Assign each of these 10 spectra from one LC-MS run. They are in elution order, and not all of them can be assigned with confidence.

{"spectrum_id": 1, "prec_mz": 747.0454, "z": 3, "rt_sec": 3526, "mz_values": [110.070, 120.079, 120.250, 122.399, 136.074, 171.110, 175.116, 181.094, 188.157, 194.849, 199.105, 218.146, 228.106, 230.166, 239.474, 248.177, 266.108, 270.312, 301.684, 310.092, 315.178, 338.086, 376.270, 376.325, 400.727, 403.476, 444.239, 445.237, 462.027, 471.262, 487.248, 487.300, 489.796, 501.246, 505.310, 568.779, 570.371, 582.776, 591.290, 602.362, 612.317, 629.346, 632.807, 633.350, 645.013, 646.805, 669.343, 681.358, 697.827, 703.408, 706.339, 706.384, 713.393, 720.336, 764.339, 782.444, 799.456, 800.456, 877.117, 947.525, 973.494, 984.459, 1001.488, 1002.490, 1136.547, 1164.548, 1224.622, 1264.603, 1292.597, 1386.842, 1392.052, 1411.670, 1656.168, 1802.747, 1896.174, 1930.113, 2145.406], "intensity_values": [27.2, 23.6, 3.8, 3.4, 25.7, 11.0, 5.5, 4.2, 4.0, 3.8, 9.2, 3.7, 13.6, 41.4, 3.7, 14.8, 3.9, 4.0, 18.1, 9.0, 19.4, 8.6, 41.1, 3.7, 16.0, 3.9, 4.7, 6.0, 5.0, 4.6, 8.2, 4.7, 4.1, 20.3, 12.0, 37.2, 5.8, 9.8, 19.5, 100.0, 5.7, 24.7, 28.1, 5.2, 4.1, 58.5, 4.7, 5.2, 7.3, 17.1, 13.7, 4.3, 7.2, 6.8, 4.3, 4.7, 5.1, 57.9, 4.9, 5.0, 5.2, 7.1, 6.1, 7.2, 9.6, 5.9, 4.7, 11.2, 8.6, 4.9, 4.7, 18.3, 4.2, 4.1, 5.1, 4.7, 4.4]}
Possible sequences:
- [TMT6plex]-ARGDGPW[Dioxidation]YQFPTPEK[TMT6plex], probability 90%
Stretches of unproven order: A1-D4, G5-W7
Interpreted peaks: 376.27 (y1), 505.31 (y2), 602.36 (y3), 301.68 (y3²⁺), 703.41 (y4), 800.46 (y5), 947.53 (y6), 629.35 (b4), 315.18 (b4²⁺), 1001.49 (b7), 501.25 (b7²⁺), 1164.55 (b8), 582.78 (b8²⁺), 1292.60 (b9), 646.81 (b9²⁺), 720.34 (b10²⁺), 487.30 (y2-H2O), 782.44 (y5-H2O), 612.32 (b4-NH3), 669.34 (b5-NH3), 984.46 (b7-NH3), 973.49 (a7), 1136.55 (a8), 1264.60 (a9), 171.11 (internal PT-CO), 181.09 (internal PT-H2O), 199.11 (internal PT), 120.08 (imm F), 136.07 (imm Y), 230.17 (whole tag), 1002.49 (b7+i)

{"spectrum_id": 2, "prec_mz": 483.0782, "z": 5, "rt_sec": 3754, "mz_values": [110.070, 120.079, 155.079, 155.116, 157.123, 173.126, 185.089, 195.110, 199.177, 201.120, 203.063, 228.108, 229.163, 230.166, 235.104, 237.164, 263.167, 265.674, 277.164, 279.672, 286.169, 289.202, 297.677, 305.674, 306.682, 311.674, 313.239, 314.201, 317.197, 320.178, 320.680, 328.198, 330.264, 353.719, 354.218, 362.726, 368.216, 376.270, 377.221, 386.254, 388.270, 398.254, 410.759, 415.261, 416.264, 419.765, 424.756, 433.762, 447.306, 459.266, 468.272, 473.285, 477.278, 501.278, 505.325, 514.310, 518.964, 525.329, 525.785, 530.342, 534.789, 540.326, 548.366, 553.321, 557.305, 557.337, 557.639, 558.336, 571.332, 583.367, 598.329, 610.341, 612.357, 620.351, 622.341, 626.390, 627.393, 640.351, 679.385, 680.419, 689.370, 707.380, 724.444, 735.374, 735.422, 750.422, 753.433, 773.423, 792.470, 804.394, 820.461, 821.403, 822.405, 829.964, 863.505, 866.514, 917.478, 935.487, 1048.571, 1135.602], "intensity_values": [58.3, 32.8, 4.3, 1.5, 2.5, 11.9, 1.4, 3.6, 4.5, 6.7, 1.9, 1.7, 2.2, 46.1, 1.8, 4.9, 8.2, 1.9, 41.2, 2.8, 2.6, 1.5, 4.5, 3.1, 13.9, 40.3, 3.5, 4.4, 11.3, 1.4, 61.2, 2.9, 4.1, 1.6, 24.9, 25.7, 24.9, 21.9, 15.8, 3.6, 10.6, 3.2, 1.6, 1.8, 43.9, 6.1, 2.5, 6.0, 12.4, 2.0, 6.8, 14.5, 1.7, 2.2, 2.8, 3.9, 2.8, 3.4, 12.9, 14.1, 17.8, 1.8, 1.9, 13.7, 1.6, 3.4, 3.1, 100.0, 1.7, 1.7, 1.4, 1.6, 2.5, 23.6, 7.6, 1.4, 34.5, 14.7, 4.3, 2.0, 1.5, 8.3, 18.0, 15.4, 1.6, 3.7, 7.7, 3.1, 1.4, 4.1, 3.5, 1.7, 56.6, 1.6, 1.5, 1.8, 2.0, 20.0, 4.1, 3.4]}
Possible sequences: none found

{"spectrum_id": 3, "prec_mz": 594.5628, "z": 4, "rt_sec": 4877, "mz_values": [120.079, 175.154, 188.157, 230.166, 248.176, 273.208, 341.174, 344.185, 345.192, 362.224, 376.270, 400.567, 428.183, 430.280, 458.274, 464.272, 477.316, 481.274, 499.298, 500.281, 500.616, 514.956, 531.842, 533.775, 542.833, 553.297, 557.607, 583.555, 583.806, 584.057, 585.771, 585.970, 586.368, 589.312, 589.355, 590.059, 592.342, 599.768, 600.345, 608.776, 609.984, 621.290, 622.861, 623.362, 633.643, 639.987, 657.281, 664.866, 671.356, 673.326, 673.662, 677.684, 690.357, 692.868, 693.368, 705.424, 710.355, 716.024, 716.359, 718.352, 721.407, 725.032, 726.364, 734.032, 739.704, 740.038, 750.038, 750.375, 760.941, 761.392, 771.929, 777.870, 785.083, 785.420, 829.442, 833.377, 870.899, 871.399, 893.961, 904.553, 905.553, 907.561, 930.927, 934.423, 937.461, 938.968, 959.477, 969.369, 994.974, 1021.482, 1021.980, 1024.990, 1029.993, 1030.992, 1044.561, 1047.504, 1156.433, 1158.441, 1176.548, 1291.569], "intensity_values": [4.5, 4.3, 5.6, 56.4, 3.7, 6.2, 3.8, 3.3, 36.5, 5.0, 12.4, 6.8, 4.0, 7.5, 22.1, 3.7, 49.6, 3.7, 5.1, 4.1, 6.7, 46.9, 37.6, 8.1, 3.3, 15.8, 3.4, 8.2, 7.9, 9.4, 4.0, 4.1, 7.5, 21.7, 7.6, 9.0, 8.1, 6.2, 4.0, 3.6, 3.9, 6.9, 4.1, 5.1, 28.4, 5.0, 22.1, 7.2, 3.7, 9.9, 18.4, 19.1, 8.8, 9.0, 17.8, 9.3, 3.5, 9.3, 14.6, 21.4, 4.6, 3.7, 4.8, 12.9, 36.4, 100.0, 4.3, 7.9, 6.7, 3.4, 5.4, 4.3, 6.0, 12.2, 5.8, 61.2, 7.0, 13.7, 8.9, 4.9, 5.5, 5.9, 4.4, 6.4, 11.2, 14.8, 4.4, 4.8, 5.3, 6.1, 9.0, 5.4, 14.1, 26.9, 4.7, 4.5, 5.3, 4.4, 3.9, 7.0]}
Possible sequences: none found

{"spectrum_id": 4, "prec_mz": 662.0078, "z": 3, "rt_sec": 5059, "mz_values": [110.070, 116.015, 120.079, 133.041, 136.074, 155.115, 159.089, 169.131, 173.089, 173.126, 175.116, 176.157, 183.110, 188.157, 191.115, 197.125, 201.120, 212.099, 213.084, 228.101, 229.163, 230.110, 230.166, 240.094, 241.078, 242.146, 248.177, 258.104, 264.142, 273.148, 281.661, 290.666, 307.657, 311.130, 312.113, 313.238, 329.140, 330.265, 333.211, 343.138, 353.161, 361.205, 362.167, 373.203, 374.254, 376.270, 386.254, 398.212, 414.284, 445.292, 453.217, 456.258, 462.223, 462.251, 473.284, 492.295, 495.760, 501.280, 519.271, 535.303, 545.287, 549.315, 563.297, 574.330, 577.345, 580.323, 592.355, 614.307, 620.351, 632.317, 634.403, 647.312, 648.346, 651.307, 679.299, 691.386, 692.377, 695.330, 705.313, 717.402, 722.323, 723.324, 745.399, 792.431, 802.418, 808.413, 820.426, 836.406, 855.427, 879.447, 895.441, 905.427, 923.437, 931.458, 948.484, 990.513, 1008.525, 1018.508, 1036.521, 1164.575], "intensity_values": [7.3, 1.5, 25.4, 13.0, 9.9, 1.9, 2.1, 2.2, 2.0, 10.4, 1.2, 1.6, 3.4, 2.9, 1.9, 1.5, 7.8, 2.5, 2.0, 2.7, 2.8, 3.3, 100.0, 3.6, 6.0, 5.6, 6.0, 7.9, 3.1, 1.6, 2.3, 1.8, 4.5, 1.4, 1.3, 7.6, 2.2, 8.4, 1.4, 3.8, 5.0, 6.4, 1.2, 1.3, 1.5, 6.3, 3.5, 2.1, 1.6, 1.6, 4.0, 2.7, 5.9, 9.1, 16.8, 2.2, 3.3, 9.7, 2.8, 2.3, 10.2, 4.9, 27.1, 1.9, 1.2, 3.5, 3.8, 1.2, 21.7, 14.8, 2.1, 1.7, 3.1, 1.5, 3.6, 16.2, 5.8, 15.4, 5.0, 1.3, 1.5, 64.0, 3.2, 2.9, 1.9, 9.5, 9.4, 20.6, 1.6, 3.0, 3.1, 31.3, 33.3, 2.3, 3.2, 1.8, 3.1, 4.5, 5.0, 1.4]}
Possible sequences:
- [TMT6plex]-MTTC[Carbamidomethyl]ISLQEAFD[Dehydrated]K[TMT6plex], probability 90%
Stretches of unproven order: none
Interpreted peaks: 376.27 (y1), 473.28 (y2), 620.35 (y3), 691.39 (y4), 820.43 (y5), 948.48 (y6), 361.21 (b1), 462.25 (b2), 563.30 (b3), 723.32 (b4), 836.41 (b5), 923.44 (b6), 1036.52 (b7), 1164.58 (b8), 456.26 (y2-NH3), 802.42 (y5-H2O), 931.46 (y6-NH3), 545.29 (b3-H2O), 705.31 (b4-H2O), 905.43 (b6-H2O), 1018.51 (b7-H2O), 333.21 (a1), 535.30 (a3), 695.33 (a4), 808.41 (a5), 895.44 (a6), 1008.53 (a7), 173.13 (internal IS-CO), 183.11 (internal IS-H2O), 201.12 (internal IS), 230.11 (internal QE-CO), 240.09 (internal QE-H2O), 242.15 (internal LQ), 258.10 (internal QE), 311.13 (internal QEA-H2O), 329.14 (internal QEA), 120.08 (imm F), 133.04 (imm C(cam)), 230.17 (whole tag)

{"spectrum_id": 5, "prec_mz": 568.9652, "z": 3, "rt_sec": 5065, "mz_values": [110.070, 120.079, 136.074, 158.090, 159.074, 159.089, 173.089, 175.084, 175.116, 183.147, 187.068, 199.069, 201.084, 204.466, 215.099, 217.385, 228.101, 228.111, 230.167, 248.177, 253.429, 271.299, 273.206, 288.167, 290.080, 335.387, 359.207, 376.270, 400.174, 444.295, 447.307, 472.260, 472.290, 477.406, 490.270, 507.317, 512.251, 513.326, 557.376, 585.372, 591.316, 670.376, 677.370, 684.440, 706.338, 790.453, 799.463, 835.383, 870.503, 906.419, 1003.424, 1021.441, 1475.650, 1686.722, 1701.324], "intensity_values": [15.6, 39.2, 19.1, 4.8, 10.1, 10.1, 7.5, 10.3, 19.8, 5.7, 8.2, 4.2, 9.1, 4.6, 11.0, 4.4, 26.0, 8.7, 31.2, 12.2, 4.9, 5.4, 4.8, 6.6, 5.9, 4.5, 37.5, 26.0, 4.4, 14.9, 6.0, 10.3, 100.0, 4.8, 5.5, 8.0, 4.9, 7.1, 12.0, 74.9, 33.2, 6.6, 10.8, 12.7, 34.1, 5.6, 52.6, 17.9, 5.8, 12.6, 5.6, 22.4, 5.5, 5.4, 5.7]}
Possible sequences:
- [TMT6plex]-ELIVDAEDTW[Oxidation]IR, probability 75%
Interpreted peaks: 175.12 (y1), 490.27 (y3), 591.32 (y4), 706.34 (y5), 835.38 (y6), 906.42 (y7), 1021.44 (y8), 359.21 (b1), 472.29 (b2), 585.37 (b3), 684.44 (b4), 799.46 (b5), 870.50 (b6), 158.09 (y1-NH3), 472.26 (y3-H2O), 1003.42 (y8-H2O), 444.30 (a2), 557.38 (a3), 159.07 (internal DA-CO), 173.09 (internal AE-CO), 187.07 (internal DA), 201.08 (internal AE), 215.10 (internal VD), 159.09 (imm W), 230.17 (whole tag)

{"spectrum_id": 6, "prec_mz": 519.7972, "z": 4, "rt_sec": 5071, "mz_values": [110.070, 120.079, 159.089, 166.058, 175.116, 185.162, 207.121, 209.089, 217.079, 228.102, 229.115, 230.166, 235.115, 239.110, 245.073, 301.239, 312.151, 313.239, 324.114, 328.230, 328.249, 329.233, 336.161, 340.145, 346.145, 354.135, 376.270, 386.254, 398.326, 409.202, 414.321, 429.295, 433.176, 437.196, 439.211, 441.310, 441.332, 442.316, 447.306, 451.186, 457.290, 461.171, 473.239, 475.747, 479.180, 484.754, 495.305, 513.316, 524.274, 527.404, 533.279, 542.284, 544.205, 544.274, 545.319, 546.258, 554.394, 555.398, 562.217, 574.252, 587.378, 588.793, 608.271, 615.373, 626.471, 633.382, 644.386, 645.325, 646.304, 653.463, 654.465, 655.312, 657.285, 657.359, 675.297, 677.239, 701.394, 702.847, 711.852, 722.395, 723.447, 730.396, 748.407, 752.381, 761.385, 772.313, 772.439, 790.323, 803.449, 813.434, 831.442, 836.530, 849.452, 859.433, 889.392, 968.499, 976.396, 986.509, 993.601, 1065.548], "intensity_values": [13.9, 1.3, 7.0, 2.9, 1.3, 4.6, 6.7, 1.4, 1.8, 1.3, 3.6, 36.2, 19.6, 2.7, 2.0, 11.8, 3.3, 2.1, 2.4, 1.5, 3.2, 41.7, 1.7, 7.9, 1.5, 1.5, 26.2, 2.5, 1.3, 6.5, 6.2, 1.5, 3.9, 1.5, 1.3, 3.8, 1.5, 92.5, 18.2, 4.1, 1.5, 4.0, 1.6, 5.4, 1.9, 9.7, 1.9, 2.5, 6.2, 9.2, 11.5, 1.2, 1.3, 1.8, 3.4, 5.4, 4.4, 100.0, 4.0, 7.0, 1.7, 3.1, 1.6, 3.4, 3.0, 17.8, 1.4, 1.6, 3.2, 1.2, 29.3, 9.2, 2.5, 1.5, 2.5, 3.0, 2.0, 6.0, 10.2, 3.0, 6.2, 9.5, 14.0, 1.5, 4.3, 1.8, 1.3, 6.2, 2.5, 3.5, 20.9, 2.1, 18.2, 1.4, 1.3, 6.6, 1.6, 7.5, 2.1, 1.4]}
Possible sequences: none found

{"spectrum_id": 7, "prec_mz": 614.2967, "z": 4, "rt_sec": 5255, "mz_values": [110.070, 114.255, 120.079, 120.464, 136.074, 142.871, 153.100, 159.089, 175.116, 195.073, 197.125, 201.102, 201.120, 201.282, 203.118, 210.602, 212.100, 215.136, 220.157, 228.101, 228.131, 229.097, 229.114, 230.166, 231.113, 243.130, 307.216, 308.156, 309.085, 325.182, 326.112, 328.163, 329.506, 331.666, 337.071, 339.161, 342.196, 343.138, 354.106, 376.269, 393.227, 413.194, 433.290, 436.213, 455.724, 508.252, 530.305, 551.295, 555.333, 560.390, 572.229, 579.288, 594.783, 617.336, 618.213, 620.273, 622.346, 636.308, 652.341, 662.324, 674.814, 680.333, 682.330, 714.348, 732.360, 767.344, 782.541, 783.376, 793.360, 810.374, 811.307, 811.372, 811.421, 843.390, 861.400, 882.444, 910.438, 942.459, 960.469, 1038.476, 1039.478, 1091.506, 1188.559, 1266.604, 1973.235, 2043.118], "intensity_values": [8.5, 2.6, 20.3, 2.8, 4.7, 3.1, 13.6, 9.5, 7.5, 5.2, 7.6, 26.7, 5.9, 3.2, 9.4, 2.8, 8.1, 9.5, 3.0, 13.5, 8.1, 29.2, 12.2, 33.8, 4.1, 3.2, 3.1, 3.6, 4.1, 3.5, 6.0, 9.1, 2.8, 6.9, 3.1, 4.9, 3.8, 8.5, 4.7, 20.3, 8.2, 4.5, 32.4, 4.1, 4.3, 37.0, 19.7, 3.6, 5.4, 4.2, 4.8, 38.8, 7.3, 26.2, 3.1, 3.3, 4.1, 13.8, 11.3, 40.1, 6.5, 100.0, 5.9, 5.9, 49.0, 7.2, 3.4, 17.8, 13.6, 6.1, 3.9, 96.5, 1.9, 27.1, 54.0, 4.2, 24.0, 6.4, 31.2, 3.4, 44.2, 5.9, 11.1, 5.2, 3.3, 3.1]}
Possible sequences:
- [TMT6plex]-YDATMVEINPMVEDSD[Dehydrated]GK[TMT6plex], probability 85%
Stretches of unproven order: I8-N9
Interpreted peaks: 376.27 (y1), 433.29 (y2), 530.31 (y3), 617.34 (y4), 732.36 (y5), 861.40 (y6), 960.47 (y7), 1091.51 (y8), 1188.56 (y9), 594.78 (y9²⁺), 393.23 (b1), 508.25 (b2), 579.29 (b3), 680.33 (b4), 811.37 (b5), 910.44 (b6), 1039.48 (b7), 1266.60 (b9), 714.35 (y5-H2O), 843.39 (y6-H2O), 942.46 (y7-H2O), 662.32 (b4-H2O), 793.36 (b5-H2O), 551.30 (a3), 652.34 (a4), 783.38 (a5), 882.44 (a6), 201.10 (internal PM-CO), 201.12 (internal VE-CO), 203.12 (internal MV-CO), 212.10 (internal NP), 215.14 (internal EI-CO), 228.13 (internal IN), 229.10 (internal PM), 229.11 (internal VE), 231.11 (internal MV), 243.13 (internal EI), 325.18 (internal INP), 328.16 (internal PMV), 342.20 (internal VEI), 343.14 (internal NPM), 572.23 (internal PMVED), 136.07 (imm Y), 230.17 (whole tag)

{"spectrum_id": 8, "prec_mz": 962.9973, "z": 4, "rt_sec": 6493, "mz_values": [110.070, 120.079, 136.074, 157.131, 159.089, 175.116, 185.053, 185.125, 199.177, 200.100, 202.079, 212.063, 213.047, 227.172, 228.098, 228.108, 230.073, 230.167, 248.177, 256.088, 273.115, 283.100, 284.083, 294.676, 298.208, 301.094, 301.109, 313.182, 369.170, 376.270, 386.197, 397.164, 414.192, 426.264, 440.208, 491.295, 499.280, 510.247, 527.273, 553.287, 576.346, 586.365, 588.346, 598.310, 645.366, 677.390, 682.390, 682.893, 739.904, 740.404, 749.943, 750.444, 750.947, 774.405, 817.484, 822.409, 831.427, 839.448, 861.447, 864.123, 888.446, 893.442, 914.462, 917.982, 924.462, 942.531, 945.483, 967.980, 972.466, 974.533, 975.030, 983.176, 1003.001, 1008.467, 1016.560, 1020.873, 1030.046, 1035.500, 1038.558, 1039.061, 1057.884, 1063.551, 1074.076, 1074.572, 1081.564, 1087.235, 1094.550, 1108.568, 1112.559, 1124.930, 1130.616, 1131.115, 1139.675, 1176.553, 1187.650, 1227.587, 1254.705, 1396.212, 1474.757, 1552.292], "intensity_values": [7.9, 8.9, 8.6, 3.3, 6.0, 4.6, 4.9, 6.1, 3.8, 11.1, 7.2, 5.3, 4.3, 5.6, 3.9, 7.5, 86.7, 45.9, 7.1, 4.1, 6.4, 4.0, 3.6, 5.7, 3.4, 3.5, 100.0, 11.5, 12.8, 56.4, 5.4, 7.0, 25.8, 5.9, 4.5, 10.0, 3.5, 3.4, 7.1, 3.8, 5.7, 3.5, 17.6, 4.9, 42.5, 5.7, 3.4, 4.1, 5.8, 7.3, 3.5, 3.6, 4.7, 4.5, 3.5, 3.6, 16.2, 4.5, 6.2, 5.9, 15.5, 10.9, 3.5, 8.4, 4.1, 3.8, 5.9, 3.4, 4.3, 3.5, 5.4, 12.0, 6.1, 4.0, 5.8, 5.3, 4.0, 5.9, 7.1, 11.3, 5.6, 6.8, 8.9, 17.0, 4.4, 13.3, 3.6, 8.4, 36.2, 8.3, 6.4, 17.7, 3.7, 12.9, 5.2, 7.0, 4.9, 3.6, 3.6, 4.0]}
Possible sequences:
- DNALLAQLIQDK[TMT6plex]LDAYK[TMT6plex]ADDPTM[Oxidation]GEGPDK[TMT6plex], probability 90%
Stretches of unproven order: D1-N2, Q7-L8, I9-D20, P21-M23
Interpreted peaks: 376.27 (y1), 491.30 (y2), 588.35 (y3), 294.68 (y3²⁺), 645.37 (y4), 774.41 (y5), 831.43 (y6), 1176.55 (y9), 230.07 (b2), 301.11 (b3), 414.19 (b4), 527.27 (b5), 598.31 (b6), 839.45 (b8), 914.46 (y7-CH4SO), 1112.56 (y9-CH4SO), 1227.59 (y10-CH4SO), 212.06 (b2-H2O), 213.05 (b2-NH3), 283.10 (b3-H2O), 284.08 (b3-NH3), 397.16 (b4-NH3), 510.25 (b5-NH3), 202.08 (a2), 273.12 (a3), 386.20 (a4), 499.28 (a5), 157.13 (internal AL-CO), 185.13 (internal AL), 199.18 (internal LL-CO), 200.10 (internal AQ), 227.17 (internal LL), 298.21 (internal ALL), 313.18 (internal LAQ), 426.26 (internal LLAQ), 586.37 (internal DK[TMT6plex]L), 136.07 (imm Y), 230.17 (whole tag)

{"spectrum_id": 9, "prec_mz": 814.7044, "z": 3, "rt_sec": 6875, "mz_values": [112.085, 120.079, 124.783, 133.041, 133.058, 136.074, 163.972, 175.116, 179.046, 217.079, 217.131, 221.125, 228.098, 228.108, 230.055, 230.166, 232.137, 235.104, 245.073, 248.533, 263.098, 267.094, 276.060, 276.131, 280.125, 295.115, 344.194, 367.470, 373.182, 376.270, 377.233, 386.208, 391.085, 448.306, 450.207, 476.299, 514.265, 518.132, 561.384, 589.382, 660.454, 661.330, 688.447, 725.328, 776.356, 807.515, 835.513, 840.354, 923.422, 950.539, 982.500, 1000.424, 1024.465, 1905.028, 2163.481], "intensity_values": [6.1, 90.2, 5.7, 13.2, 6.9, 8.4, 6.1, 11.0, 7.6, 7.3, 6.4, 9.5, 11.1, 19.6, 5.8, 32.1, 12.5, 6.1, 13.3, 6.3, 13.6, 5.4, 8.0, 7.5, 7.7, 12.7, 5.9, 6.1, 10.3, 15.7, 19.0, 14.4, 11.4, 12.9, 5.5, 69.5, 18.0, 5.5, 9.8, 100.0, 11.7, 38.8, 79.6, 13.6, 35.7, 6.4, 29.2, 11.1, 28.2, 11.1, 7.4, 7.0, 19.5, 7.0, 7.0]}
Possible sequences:
- [TMT6plex]-FVLVFN[Deamidated]C[Carbamidomethyl]DETFDFQAM[Oxidation]GR, probability 90%
Stretches of unproven order: C7-F11, F13-Q14, A15-M16
Interpreted peaks: 175.12 (y1), 232.14 (y2), 450.21 (y4), 725.33 (y6), 840.35 (y7), 377.23 (b1), 476.30 (b2), 589.38 (b3), 688.45 (b4), 835.51 (b5), 950.54 (b6), 386.21 (y4-CH4SO), 514.27 (y5-CH4SO), 661.33 (y6-CH4SO), 776.36 (y7-CH4SO), 923.42 (y8-CH4SO), 1024.47 (y9-CH4SO), 448.31 (a2), 561.38 (a3), 660.45 (a4), 807.52 (a5), 217.08 (internal DE-CO), 235.10 (internal FN[Deamidated]-CO), 245.07 (internal DE), 263.10 (internal FN[Deamidated]), 276.06 (internal N[Deamidated]C[Carbamidomethyl]), 276.13 (internal FQ), 391.09 (internal N[Deamidated]C[Carbamidomethyl]D), 112.09 (imm R-NH3), 120.08 (imm F), 133.04 (imm C(cam)), 230.17 (whole tag)

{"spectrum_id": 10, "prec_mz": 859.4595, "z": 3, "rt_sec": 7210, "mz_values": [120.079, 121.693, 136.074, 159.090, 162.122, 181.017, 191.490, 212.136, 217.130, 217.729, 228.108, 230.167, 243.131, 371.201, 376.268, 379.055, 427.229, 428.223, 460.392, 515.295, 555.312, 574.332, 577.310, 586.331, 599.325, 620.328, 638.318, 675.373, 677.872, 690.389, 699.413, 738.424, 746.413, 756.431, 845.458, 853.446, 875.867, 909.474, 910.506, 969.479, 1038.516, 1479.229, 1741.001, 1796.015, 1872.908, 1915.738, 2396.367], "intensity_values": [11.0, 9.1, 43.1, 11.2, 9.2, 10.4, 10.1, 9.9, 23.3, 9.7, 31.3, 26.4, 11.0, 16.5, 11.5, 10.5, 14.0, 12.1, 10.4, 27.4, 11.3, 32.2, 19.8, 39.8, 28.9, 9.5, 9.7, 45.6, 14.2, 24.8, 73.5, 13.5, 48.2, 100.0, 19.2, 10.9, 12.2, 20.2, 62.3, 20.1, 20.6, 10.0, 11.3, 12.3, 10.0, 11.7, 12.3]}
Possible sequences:
- [TMT6plex]-DGLALGPGPFVTALEYATDT[Dehydrated]K[TMT6plex], probability 50%
- [TMT6plex]-DGLALGPGPFVTALEYATD[Dehydrated]TK[TMT6plex], probability 35%
Interpreted peaks (first sequence): 376.27 (y1), 574.33 (y3), 675.37 (y4), 746.41 (y5), 909.47 (y6), 1038.52 (y7), 515.30 (b3), 586.33 (b4), 699.41 (b5), 756.43 (b6), 910.51 (b8), 853.45 (y14-H2O²⁺), 738.42 (b6-H2O), 243.13 (internal LE), 120.08 (imm F), 136.07 (imm Y), 230.17 (whole tag)

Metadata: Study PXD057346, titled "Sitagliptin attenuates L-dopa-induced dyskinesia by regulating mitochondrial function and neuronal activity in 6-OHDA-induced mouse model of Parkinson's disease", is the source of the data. Organism: Mus musculus. Conditions of this sample: run type: fraction series; material: striatum; mixed conditions: vehicle + L-dopa and sitagliptin + L-dopa; fraction: fraction 07. Protease used: trypsin. Instrument: Orbitrap Exploris 240 (fragmentation by HCD).